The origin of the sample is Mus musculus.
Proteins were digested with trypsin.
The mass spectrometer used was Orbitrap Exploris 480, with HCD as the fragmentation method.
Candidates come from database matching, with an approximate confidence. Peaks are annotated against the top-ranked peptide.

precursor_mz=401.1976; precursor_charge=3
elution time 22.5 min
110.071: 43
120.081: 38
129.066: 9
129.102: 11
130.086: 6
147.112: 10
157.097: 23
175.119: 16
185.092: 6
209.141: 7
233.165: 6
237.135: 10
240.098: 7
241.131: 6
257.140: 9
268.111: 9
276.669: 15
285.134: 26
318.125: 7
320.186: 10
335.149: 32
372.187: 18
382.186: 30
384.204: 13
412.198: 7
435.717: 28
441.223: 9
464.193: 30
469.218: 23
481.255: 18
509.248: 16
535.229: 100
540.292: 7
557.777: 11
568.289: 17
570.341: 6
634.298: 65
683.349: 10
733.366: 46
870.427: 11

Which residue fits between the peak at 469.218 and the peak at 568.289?
gap=99.071; residue=valine (V); residue mass=99.068

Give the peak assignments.
535.229 y4; 634.298 y5; 733.366 y6; 110.071 immonium H; 120.081 immonium F; 335.149 y2; 464.193 y3; 382.186 internal PFH; 435.717 y7++; 285.134 internal FH; 157.097 a2; 469.218 b4; 481.255 internal PFHV; 372.187 y9+++; 568.289 b5; 509.248 y8++; 175.119 y1; 384.204 internal FHV; 557.777 y9++; 870.427 y7; 237.135 internal HV; 257.140 internal FH-CO; 441.223 a4; 318.125 y2-NH3; 209.141 internal HV-CO; 540.292 a5; 185.092 b2

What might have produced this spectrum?
* SPFHVVAEC[+57.0215]R, confident